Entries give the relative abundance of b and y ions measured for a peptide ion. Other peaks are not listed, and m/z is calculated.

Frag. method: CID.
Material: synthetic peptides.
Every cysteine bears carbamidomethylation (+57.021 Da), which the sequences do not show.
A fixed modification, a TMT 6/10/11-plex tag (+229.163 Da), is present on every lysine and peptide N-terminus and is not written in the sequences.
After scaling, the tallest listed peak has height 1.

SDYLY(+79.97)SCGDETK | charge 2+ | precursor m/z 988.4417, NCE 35
1. 317.202	0.05 [b1]
2. 376.276	0.22 [y1]
3. 432.229	0.85 [b2]
4. 477.323	0.31 [y2]
5. 595.292	0.27 [b3]
6. 606.366	1.00 [y3]
7. 708.377	0.32 [b4]
8. 721.393	0.09 [y4]
9. 778.414	0.23 [y5]
10. 830.344	0.01 [y11^2+]
11. 938.445	0.42 [y6]
12. 951.406	0.41 [b5]
13. 1025.477	0.45 [y7]
14. 1038.438	0.07 [b6]
15. 1198.469	0.08 [b7]
16. 1255.490	0.06 [b8]
17. 1268.507	0.25 [y8]
18. 1370.517	0.85 [b9]
19. 1381.591	0.19 [y9]
20. 1499.560	0.23 [b10]
21. 1544.654	0.70 [y10]
22. 1600.608	0.06 [b11]
23. 1659.681	0.08 [y11]

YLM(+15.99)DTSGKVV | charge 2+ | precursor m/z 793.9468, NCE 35
1. 393.234	0.25 [b1]
2. 506.318	0.22 [b2]
3. 574.413	0.04 [y3]
4. 631.434	0.12 [y4]
5. 653.353	0.06 [b3]
6. 685.873	0.44 [b8^2+]
7. 718.466	0.15 [y5]
8. 735.407	0.80 [b9^2+]
9. 768.380	0.57 [b4]
10. 819.514	1.00 [y6]
11. 869.428	0.04 [b5]
12. 934.541	0.16 [y7]
13. 956.460	0.04 [b6]
14. 1013.481	0.02 [b7]
15. 1081.576	0.13 [y8]
16. 1194.660	0.16 [y9]

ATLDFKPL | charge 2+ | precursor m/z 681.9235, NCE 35
1. 229.155	0.01 [y2]
2. 301.207	0.06 [b1]
3. 402.255	0.06 [b2]
4. 515.339	0.05 [b3]
5. 567.850	1.00 [b6^2+]
6. 586.413	0.04 [y3]
7. 616.376	0.05 [b7^2+]
8. 630.366	0.59 [b4]
9. 733.481	0.44 [y4]
10. 777.434	0.05 [b5]
11. 848.508	0.08 [y5]
12. 961.592	0.05 [y6]
13. 1062.640	0.09 [y7]
14. 1134.692	0.04 [b6]

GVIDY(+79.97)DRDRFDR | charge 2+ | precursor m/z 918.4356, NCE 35
1. 386.260	0.03 [b2]
2. 437.214	0.01 [y3]
3. 499.344	0.03 [b3]
4. 593.315	0.03 [y4]
5. 614.371	0.32 [b4]
6. 700.332	0.03 [b9^2+]
7. 708.342	0.03 [y5]
8. 725.809	0.02 [y10^2+]
9. 773.866	0.03 [b10^2+]
10. 775.343	0.04 [y11^2+]
11. 831.380	0.23 [b11^2+]
12. 857.401	0.08 [b5]
13. 864.443	1.00 [y6]
14. 972.428	0.23 [b6]
15. 979.470	0.01 [y7]
16. 1128.529	0.04 [b7]
17. 1222.500	0.07 [y8]
18. 1243.556	0.15 [b8]
19. 1399.657	0.01 [b9]
20. 1546.725	0.03 [b10]
21. 1661.752	0.20 [b11]

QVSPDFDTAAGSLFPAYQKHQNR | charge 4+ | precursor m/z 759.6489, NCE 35
1. 358.229	0.03 [b1]
2. 417.220	0.03 [y3]
3. 456.272	0.01 [y5^2+]
4. 457.297	0.13 [b2]
5. 506.611	0.03 [y10^3+]
6. 520.302	0.02 [y6^2+]
7. 544.329	0.18 [b3]
8. 554.279	0.02 [y4]
9. 573.316	0.04 [y12^3+]
10. 592.323	0.04 [y13^3+]
11. 601.833	0.03 [y7^2+]
12. 616.002	0.05 [y14^3+]
13. 637.352	0.04 [y8^2+]
14. 639.681	0.06 [y15^3+]
15. 641.382	0.02 [b4]
16. 673.364	0.11 [y16^3+]
17. 685.878	0.42 [y9^2+]
18. 711.706	0.06 [y17^3+]
19. 799.071	0.02 [y19^3+]
20. 815.954	0.14 [y11^2+]
21. 831.422	0.10 [y20^3+]
22. 859.470	0.29 [y12^2+]
23. 860.433	0.08 [y21^3+]
24. 873.792	0.04 [b20^3+]
25. 887.981	1.00 [y13^2+]
26. 893.456	0.02 [y22^3+]
27. 903.477	0.09 [b6]
28. 911.537	0.02 [y5]
29. 916.478	0.04 [b21^3+]
30. 923.500	0.31 [y14^2+]
31. 954.492	0.03 [b22^3+]
32. 959.018	0.24 [y15^2+]
33. 1009.542	0.05 [y16^2+]
34. 1018.504	0.07 [b7]
35. 1067.056	0.04 [y17^2+]
36. 1119.552	0.03 [b8]
37. 1190.589	0.02 [b9]
38. 1261.626	0.01 [b10]

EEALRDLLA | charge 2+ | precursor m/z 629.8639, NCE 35
1. 203.139	0.01 [y2]
2. 359.213	0.09 [b1]
3. 414.742	0.17 [b5^2+]
4. 472.256	1.00 [b6^2+]
5. 488.255	0.17 [b2]
6. 528.798	0.18 [b7^2+]
7. 559.292	0.12 [b3]
8. 585.340	0.37 [b8^2+]
9. 587.351	0.05 [y5]
10. 672.377	0.15 [b4]
11. 700.435	0.04 [y6]
12. 771.472	0.17 [y7]
13. 828.478	0.05 [b5]
14. 900.515	0.10 [y8]
15. 943.505	0.01 [b6]
16. 1056.589	0.03 [b7]

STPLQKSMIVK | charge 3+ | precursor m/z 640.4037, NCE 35
1. 294.718	0.04 [y3^2+]
2. 317.202	0.25 [b1]
3. 376.276	0.72 [y1]
4. 403.754	0.01 [y5^2+]
5. 418.250	0.38 [b2]
6. 475.344	0.59 [y2]
7. 515.303	0.05 [b3]
8. 557.355	0.33 [b6^2+]
9. 582.383	0.40 [y6^2+]
10. 588.428	0.58 [y3]
11. 600.871	0.64 [b7^2+]
12. 628.387	0.59 [b4]
13. 646.412	0.07 [y7^2+]
14. 666.391	0.77 [b8^2+]
15. 702.954	0.15 [y8^2+]
16. 719.469	0.31 [y4]
17. 722.934	1.00 [b9^2+]
18. 751.481	0.96 [y9^2+]
19. 756.445	0.19 [b5]
20. 772.468	0.40 [b10^2+]
21. 802.005	0.38 [y10^2+]
22. 806.501	0.44 [y5]
23. 1163.759	0.02 [y6]
24. 1331.776	0.02 [b8]
25. 1444.860	0.02 [b9]
26. 1543.928	0.02 [b10]

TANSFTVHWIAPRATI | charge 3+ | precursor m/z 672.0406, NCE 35
1. 230.648	0.06 [y4^2+]
2. 402.255	0.01 [b2]
3. 460.288	0.01 [y4]
4. 464.274	0.01 [y8^2+]
5. 516.298	0.04 [b3]
6. 532.804	0.29 [y9^2+]
7. 544.290	0.52 [b8^2+]
8. 557.341	0.37 [y5]
9. 582.338	0.06 [y10^2+]
10. 603.330	0.08 [b4]
11. 628.378	1.00 [y6]
12. 632.862	0.06 [y11^2+]
13. 637.330	0.63 [b9^2+]
14. 693.872	0.29 [b10^2+]
15. 706.396	0.01 [y12^2+]
16. 729.391	0.27 [b11^2+]
17. 741.462	0.78 [y7]
18. 749.912	0.03 [y13^2+]
19. 750.398	0.08 [b5]
20. 777.917	0.03 [b12^2+]
21. 806.933	0.04 [y14^2+]
22. 842.452	0.04 [y15^2+]
23. 851.446	0.20 [b6]
24. 855.968	0.01 [b13^2+]
25. 891.486	0.02 [b14^2+]
26. 927.541	0.76 [y8]
27. 942.010	0.02 [b15^2+]
28. 950.514	0.58 [b7]
29. 1064.600	0.13 [y9]
30. 1087.573	0.04 [b8]
31. 1163.668	0.01 [y10]

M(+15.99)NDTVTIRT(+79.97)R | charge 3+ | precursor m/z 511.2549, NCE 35
1. 175.119	0.13 [y1]
2. 256.621	0.01 [y3^2+]
3. 313.163	0.05 [y4^2+]
4. 356.133	0.03 [y2]
5. 363.687	0.23 [y5^2+]
6. 377.206	0.04 [b1]
7. 413.221	0.10 [y6^2+]
8. 463.745	0.59 [y7^2+]
9. 521.258	0.01 [y8^2+]
10. 578.280	0.02 [y9^2+]
11. 588.816	0.17 [b8^2+]
12. 606.275	1.00 [b3]
13. 625.318	0.10 [y4]
14. 679.323	0.26 [b9^2+]
15. 707.323	0.19 [b4]
16. 726.366	0.35 [y5]
17. 806.392	0.15 [b5]
18. 825.434	0.03 [y6]
19. 907.439	0.01 [b6]
20. 926.482	0.01 [y7]

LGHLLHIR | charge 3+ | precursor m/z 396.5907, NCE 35
1. 175.119	0.13 [y1]
2. 213.135	0.13 [y3^2+]
3. 269.171	0.59 [b3^2+]
4. 288.203	0.12 [y2]
5. 325.713	1.00 [b4^2+]
6. 343.254	0.03 [b1]
7. 382.255	0.28 [b5^2+]
8. 400.276	0.11 [b2]
9. 425.262	0.80 [y3]
10. 450.784	0.10 [b6^2+]
11. 507.327	0.13 [b7^2+]
12. 537.335	0.80 [b3]
13. 538.346	0.82 [y4]
14. 650.419	0.11 [b4]
15. 651.430	0.20 [y5]
16. 763.503	0.05 [b5]

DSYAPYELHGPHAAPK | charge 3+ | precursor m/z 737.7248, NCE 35
1. 308.205	0.02 [y4^2+]
2. 345.197	0.10 [b1]
3. 376.276	0.34 [y1]
4. 425.261	0.08 [y6^2+]
5. 432.229	0.05 [b2]
6. 453.772	0.24 [y7^2+]
7. 473.328	1.00 [y2]
8. 522.301	0.27 [y8^2+]
9. 544.366	0.44 [y3]
10. 578.843	0.24 [y9^2+]
11. 595.292	0.11 [b3]
12. 615.403	0.35 [y4]
13. 643.364	0.03 [y10^2+]
14. 653.319	0.21 [b9^2+]
15. 666.330	0.41 [b4]
16. 681.830	0.44 [b10^2+]
17. 724.896	0.01 [y11^2+]
18. 752.462	0.10 [y5]
19. 763.382	0.02 [b5]
20. 773.422	0.23 [y12^2+]
21. 798.886	0.47 [b12^2+]
22. 808.941	0.11 [y13^2+]
23. 834.404	0.46 [b13^2+]
24. 849.514	0.36 [y6]
25. 869.923	0.53 [b14^2+]
26. 890.473	0.06 [y14^2+]
27. 906.536	0.35 [y7]
28. 918.449	0.02 [b15^2+]
29. 926.446	0.08 [b6]
30. 933.989	0.20 [y15^2+]
31. 1043.595	0.07 [y8]
32. 1055.488	0.43 [b7]
33. 1168.572	0.41 [b8]
34. 1305.631	0.20 [b9]
35. 1362.653	0.07 [b10]